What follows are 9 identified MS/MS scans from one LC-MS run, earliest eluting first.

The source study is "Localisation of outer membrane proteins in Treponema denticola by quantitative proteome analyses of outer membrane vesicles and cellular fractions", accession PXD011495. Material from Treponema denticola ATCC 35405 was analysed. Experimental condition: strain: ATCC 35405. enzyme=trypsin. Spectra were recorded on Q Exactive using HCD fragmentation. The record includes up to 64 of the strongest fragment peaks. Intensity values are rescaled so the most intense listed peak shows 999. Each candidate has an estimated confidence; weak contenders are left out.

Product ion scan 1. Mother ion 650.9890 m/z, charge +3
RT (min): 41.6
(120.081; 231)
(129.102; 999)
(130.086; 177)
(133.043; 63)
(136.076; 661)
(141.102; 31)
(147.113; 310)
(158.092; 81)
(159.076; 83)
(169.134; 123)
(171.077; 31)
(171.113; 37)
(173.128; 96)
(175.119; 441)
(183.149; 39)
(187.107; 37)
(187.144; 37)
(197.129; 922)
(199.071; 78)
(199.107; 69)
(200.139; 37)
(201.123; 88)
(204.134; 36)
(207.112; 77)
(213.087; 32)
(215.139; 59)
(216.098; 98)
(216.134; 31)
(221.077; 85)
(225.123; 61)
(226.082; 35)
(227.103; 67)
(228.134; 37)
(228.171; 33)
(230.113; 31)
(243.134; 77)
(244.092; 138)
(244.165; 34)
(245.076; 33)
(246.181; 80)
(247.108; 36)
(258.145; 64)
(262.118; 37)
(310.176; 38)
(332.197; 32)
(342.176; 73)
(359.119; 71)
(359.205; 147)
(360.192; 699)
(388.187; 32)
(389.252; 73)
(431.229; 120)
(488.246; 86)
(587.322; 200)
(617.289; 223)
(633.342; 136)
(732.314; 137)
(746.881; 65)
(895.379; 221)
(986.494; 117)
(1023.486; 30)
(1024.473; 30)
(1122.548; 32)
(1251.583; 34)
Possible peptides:
* NEDVKIEVKYDEEPSR via the M+1 peak	99%
Bond coverage: 12 of 15
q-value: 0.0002
Species: Treponema denticola
Residues the ladder does not order: N1-E2, K5-I6, P14-S15
Marked peaks: 136.076 [Imm-Y], 158.092 [y1-NH3], 175.119 [y1], 216.098 [a2], 226.082 [b2-H2O], 244.092 [b2], 342.176 [y3-NH3], 359.119 [b3], 359.205 [y3], 488.246 [y4], 617.289 [y5], 732.314 [y6], 746.881 [y12++], 895.379 [y7], 1023.486 [y8], 1122.548 [y9], 1251.583 [y10]

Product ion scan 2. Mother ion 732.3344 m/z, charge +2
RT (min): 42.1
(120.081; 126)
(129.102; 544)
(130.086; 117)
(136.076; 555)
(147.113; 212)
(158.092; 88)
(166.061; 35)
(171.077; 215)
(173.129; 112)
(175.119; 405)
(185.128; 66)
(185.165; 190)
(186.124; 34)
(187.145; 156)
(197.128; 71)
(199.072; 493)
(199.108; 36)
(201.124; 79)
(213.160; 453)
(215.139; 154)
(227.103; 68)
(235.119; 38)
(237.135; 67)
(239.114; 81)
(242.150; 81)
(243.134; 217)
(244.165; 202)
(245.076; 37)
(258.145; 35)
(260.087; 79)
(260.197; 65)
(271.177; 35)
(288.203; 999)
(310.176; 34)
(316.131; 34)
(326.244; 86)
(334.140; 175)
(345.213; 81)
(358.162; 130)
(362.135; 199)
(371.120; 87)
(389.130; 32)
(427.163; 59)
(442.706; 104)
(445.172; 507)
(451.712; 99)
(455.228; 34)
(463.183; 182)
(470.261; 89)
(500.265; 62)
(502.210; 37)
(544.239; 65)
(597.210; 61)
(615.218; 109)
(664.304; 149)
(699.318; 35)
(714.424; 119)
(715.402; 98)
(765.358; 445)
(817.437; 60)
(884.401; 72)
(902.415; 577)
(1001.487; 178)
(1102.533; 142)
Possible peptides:
* [+26.0157]-DGYTVHTTC[+57.0215]DLR	85%
* something else	15%
Error: +2.2 ppm
Bond coverage: 8 of 11
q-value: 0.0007
Species: Treponema denticola
Residues the ladder does not order: D1-G2, T8-D10
Marked peaks: 136.076 [Imm-Y], 158.092 [y1-NH3], 171.077 [a2], 173.129 [internal TV-CO], 175.119 [y1], 199.072 [b2], 201.124 [internal TV], 237.135 [internal VH], 239.114 [internal HT], 271.177 [y2-NH3], 288.203 [y2], 334.140 [a3], 362.135 [b3], 442.706 [y7-H2O++], 445.172 [b4-H2O], 451.712 [y7++], 463.183 [b4], 544.239 [b5-H2O], 664.304 [y5], 765.358 [y6], 884.401 [y7-H2O], 902.415 [y7], 1001.487 [y8], 1102.533 [y9]

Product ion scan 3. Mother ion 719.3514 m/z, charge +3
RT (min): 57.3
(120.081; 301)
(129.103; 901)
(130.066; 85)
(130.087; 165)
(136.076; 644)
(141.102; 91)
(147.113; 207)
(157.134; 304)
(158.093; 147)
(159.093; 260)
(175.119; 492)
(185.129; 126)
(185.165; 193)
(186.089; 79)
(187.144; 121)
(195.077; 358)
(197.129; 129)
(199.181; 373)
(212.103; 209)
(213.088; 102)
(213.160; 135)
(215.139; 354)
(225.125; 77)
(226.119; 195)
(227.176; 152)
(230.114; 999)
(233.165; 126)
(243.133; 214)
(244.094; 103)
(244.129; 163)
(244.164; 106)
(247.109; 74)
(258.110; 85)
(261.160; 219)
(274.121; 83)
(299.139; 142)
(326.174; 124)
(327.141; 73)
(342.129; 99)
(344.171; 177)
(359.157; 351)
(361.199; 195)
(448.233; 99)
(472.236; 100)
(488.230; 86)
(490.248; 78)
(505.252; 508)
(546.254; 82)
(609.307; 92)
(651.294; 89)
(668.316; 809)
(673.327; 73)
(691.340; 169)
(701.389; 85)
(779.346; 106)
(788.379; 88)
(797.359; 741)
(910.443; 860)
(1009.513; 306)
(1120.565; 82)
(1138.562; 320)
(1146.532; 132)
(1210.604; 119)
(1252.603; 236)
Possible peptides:
* TQELTSDKNEVIEYGSWR via the M+1 peak	99%
Bond coverage: 13 of 17
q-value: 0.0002
Species: Treponema denticola
Residues the ladder does not order: T1-Q2, T5-K8
Marked peaks: 136.076 [Imm-Y], 158.093 [y1-NH3], 159.093 [Imm-W], 175.119 [y1], 185.165 [internal VI-CO], 187.144 [internal LT-CO], 197.129 [internal LT-H2O], 212.103 [b2-H2O], 213.088 [b2-NH3], 213.160 [internal VI], 215.139 [internal LT], 225.125 [internal EL-H2O], 230.114 [b2], 243.133 [internal EL], 244.094 [internal NE], 244.129 [internal DK], 258.110 [internal QE], 274.121 [internal SW], 342.129 [b3-NH3], 344.171 [y2-NH3], 359.157 [b3], 361.199 [y2], 448.233 [y3], 472.236 [b4], 488.230 [y4-NH3], 505.252 [y4], 651.294 [y5-NH3], 668.316 [y5], 779.346 [y6-H2O], 797.359 [y6], 910.443 [y7], 1009.513 [y8], 1138.562 [y9], 1146.532 [b10], 1252.603 [y10]

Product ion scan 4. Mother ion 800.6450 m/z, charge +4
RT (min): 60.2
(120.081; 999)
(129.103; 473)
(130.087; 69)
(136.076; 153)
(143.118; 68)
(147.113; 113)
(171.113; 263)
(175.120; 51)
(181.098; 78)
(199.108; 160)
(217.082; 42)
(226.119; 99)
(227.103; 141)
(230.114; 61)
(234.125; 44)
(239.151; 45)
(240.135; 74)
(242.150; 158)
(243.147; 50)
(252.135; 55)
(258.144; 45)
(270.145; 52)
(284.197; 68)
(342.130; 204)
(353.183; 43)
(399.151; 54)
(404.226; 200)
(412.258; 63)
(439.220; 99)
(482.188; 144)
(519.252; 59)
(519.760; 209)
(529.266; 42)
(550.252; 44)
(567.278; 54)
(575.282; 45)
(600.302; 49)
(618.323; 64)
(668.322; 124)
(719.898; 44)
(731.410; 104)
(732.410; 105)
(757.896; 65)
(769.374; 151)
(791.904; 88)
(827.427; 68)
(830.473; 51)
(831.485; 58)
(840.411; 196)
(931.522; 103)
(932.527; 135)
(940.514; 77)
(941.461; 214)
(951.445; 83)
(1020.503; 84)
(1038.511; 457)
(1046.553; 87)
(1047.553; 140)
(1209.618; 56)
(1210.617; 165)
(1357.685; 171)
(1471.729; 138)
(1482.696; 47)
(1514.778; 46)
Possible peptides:
* VAIQKGDDIKVSEMPEDGTFPTATTQYEK via the M+1 peak	99%
Bond coverage: 14 of 28
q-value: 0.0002
Species: Treponema denticola
Residues the ladder does not order: V1-A2, K5-D8, K10-M14, P15-F20, Y27-E28
Marked peaks: 120.081 [Imm-F], 129.103 [y1-H2O], 130.087 [y1-NH3], 136.076 [Imm-Y], 143.118 [a2], 147.113 [y1], 171.113 [b2], 181.098 [internal PT-H2O], 199.108 [internal PT], 217.082 [internal SE], 227.103 [internal PE], 230.114 [internal TQ], 242.150 [internal IQ], 252.135 [internal PTA-H2O], 258.144 [y2-H2O], 270.145 [internal PTA], 284.197 [b3], 342.130 [internal PED], 399.151 [internal PEDG], 412.258 [b4], 439.220 [y3], 519.760 [y9++], 550.252 [y4-NH3], 567.278 [y4], 600.302 [internal PTATTQ], 668.322 [y5], 757.896 [b14++], 769.374 [y6], 827.427 [b8], 840.411 [y7], 940.514 [b9], 941.461 [y8], 1020.503 [y9-H2O], 1038.511 [y9], 1514.778 [b14]

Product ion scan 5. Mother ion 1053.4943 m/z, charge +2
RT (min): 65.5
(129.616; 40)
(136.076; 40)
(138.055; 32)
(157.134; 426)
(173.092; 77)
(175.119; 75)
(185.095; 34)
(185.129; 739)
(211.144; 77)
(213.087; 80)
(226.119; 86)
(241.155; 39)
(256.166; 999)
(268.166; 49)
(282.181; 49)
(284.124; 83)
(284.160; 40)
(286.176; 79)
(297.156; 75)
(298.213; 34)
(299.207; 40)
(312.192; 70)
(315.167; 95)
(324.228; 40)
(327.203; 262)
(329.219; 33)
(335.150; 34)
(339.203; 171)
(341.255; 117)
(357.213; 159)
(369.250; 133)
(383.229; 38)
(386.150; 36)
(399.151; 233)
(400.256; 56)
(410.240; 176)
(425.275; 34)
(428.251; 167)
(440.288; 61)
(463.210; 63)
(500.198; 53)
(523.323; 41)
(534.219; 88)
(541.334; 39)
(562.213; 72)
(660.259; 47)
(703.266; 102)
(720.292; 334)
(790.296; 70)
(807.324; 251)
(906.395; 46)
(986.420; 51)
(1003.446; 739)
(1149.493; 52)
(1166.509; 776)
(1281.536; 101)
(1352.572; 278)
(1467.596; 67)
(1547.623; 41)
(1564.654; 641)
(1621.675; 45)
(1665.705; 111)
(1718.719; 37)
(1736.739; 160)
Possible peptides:
* AIAIATPDADYPVSPC[+57.0215]GAC[+57.0215]R via the M+1 peak	99%
Bond coverage: 16 of 19
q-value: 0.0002
Species: Treponema denticola
Residues the ladder does not order: A1-I2, P15-C16, G17-A18
Marked peaks: 136.076 [Imm-Y], 157.134 [a2], 173.092 [internal AT], 175.119 [y1], 185.129 [b2], 213.087 [internal PD], 256.166 [b3], 268.166 [internal IAT-H2O], 284.124 [internal PDA], 284.160 [internal PVS], 286.176 [internal IAT], 298.213 [internal IAI], 335.150 [y2], 341.255 [a4], 357.213 [internal AIAT], 369.250 [b4], 383.229 [internal IATP], 386.150 [internal PC[+57.0215]GA], 399.151 [internal PDAD], 440.288 [b5], 463.210 [y4], 523.323 [b6-H2O], 541.334 [b6], 562.213 [internal PDADY], 703.266 [y6-NH3], 720.292 [y6], 790.296 [y7-NH3], 807.324 [y7], 906.395 [y8], 986.420 [y9-NH3], 1003.446 [y9], 1149.493 [y10-NH3], 1166.509 [y10], 1281.536 [y11], 1352.572 [y12], 1467.596 [y13], 1547.623 [y14-NH3], 1564.654 [y14], 1665.705 [y15], 1718.719 [y16-H2O], 1736.739 [y16]

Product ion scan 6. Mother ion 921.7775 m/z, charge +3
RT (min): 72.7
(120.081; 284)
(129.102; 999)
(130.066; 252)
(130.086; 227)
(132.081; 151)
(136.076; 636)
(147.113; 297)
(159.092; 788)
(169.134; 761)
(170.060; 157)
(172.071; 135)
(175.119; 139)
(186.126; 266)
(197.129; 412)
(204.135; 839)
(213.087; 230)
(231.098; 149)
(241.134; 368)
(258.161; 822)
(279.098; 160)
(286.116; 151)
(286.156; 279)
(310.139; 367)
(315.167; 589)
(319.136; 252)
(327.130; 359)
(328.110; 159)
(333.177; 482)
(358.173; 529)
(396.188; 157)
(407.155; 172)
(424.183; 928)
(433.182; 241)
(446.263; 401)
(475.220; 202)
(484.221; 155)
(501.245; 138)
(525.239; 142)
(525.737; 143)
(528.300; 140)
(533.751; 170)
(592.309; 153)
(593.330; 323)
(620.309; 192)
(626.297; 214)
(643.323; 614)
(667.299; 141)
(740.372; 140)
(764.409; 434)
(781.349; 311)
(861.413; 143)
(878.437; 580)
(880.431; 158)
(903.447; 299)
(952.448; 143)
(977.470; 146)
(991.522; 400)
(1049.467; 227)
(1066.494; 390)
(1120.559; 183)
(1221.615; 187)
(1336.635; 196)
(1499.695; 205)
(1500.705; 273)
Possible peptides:
* WVKNDPPDNPVYDTELNGNFLEGK via the M+2 peak	99%
Bond coverage: 17 of 23
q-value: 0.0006
Species: Treponema denticola
Residues the ladder does not order: W1-V2, K3-N4, P7-D8, P10-V11, N17-N19
Marked peaks: 120.081 [Imm-F], 129.102 [y1-H2O], 130.086 [y1-NH3], 136.076 [Imm-Y], 147.113 [y1], 159.092 [Imm-W], 169.134 [internal PV-CO], 172.071 [internal NG], 186.126 [y2-H2O], 197.129 [internal PV], 204.135 [y2], 213.087 [internal DP], 231.098 [internal TE], 258.161 [a2], 279.098 [internal YD], 286.116 [internal NGN], 286.156 [b2], 310.139 [internal DPP], 315.167 [y3-H2O], 327.130 [internal NDP], 333.177 [y3], 358.173 [internal KND], 424.183 [internal NDPP], 433.182 [internal NGNF], 446.263 [y4], 475.220 [internal PVYD], 525.239 [b9-NH3++], 525.737 [b9-NH3++ iso1], 528.300 [b4], 533.751 [b9++], 593.330 [y5], 620.309 [internal PPDNPV], 626.297 [b5-NH3], 643.323 [b5], 740.372 [b6], 861.413 [y8-NH3], 878.437 [y8], 952.448 [b8], 991.522 [y9], 1049.467 [b9-NH3], 1066.494 [b9], 1120.559 [y10], 1221.615 [y11], 1336.635 [y12], 1499.695 [y13], 1500.705 [y13 iso1]

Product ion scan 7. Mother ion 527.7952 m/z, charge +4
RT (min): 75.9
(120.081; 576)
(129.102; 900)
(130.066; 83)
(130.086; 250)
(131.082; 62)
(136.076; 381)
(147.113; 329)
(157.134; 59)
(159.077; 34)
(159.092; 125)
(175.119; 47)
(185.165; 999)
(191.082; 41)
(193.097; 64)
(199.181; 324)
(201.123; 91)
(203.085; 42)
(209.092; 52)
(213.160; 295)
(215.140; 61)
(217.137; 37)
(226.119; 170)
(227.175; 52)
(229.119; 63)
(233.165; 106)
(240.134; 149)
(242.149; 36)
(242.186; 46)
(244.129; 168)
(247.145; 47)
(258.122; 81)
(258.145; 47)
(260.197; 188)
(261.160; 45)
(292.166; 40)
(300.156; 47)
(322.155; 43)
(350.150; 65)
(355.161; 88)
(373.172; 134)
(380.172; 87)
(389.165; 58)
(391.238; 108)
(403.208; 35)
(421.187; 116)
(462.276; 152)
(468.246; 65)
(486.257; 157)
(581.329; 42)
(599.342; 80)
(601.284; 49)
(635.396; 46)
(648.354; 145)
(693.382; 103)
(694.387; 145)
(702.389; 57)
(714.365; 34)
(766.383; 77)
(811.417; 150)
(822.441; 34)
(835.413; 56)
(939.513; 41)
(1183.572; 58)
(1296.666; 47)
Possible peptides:
* LVIIDKEIDEKYWAMLK via the M+1 peak	99%
Bond coverage: 10 of 16
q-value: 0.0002
Species: Treponema denticola
Residues the ladder does not order: L1-V2, I3-E7, D9-E10
Marked peaks: 129.102 [y1-H2O], 130.086 [y1-NH3], 136.076 [Imm-Y], 147.113 [y1], 159.092 [Imm-W], 185.165 [a2], 213.160 [b2], 242.186 [y2-H2O], 260.197 [y2], 355.161 [internal DKE-H2O], 373.172 [internal DKE], 389.165 [internal WAM], 391.238 [y3], 421.187 [internal YWA], 462.276 [y4], 486.257 [internal IDKE], 648.354 [y5], 811.417 [y6], 939.513 [y7], 1183.572 [y9], 1296.666 [y10]

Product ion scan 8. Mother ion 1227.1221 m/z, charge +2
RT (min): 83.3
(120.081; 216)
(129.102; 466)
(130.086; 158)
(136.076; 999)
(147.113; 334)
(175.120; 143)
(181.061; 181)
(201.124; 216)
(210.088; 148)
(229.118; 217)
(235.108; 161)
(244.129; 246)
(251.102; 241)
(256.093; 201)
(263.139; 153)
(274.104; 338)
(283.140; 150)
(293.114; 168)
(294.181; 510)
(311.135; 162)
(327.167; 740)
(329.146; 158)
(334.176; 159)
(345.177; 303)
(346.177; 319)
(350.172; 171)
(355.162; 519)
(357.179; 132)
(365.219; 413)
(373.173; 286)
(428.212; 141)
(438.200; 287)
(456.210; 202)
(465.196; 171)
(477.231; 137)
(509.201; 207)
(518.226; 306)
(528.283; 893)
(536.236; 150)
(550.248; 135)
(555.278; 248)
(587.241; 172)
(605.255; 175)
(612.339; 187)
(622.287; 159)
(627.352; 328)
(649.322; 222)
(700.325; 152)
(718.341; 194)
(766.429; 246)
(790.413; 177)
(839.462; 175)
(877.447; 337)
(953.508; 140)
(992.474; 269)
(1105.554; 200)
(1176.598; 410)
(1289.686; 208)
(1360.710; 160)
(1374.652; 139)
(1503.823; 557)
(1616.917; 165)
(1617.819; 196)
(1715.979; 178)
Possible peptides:
* ESGVYSLVEQAIALDSYVYAFK via the M+1 peak	99%
Bond coverage: 16 of 21
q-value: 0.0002
Species: Treponema denticola
Residues the ladder does not order: E1-G3, S6-V8, E9-Q10
Marked peaks: 120.081 [Imm-F], 129.102 [y1-H2O], 130.086 [y1-NH3], 136.076 [Imm-Y], 147.113 [y1], 201.124 [internal SL], 229.118 [internal VE], 235.108 [internal YA], 244.129 [internal SGV], 251.102 [internal YS], 256.093 [b3-H2O], 263.139 [internal VY], 274.104 [b3], 294.181 [y2], 311.135 [internal EQA-H2O], 329.146 [internal EQA], 334.176 [internal VYA], 345.177 [a4], 350.172 [internal VYS], 355.162 [b4-H2O], 357.179 [internal VEQ], 365.219 [y3], 373.173 [b4], 428.212 [internal VEQA], 465.196 [internal DSYV], 518.226 [b5-H2O], 528.283 [y4], 536.236 [b5], 605.255 [b6-H2O], 627.352 [y5], 718.341 [b7-H2O], 790.413 [y6], 877.447 [y7], 992.474 [y8], 1105.554 [y9], 1176.598 [y10], 1289.686 [y11], 1360.710 [y12], 1617.819 [y14]

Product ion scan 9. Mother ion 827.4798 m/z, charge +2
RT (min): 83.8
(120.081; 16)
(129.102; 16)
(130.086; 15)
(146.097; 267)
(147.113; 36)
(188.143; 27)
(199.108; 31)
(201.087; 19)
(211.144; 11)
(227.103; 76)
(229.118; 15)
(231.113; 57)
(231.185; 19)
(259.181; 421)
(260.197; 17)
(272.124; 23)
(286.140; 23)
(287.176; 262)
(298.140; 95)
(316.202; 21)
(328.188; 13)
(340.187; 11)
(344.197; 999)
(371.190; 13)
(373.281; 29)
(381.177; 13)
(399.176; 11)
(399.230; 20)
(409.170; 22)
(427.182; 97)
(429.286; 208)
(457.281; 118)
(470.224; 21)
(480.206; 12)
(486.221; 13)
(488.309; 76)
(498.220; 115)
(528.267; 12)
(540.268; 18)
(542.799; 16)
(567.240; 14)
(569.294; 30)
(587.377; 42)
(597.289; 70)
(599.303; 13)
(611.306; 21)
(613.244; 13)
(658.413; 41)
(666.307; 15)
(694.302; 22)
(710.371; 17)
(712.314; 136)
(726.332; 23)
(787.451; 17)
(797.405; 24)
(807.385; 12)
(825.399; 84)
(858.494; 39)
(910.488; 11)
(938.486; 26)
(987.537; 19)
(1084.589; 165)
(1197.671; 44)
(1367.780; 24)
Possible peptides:
* [+26.0157]-IFGILPEAEAVDLIK	90%
Error: +3.7 ppm
Bond coverage: 13 of 14
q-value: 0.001
Species: Treponema denticola
Residues the ladder does not order: I1-F2
Marked peaks: 120.081 [Imm-F], 129.102 [y1-H2O], 130.086 [y1-NH3], 147.113 [y1], 199.108 [internal PE-CO], 201.087 [internal EA], 211.144 [internal LP], 227.103 [internal PE], 229.118 [internal DL], 259.181 [a2], 260.197 [y2], 272.124 [internal AEA], 286.140 [internal AVD], 287.176 [b2], 298.140 [internal PEA], 316.202 [a3], 328.188 [internal VDL], 340.187 [internal LPE], 344.197 [b3], 371.190 [internal AEAV], 373.281 [y3], 427.182 [internal PEAE], 429.286 [a4], 457.281 [b4], 488.309 [y4], 498.220 [internal PEAEA], 542.799 [y10++], 587.377 [y5], 597.289 [internal PEAEAV], 658.413 [y6], 787.451 [y7], 858.494 [y8], 987.537 [y9], 1084.589 [y10], 1197.671 [y11], 1367.780 [y13]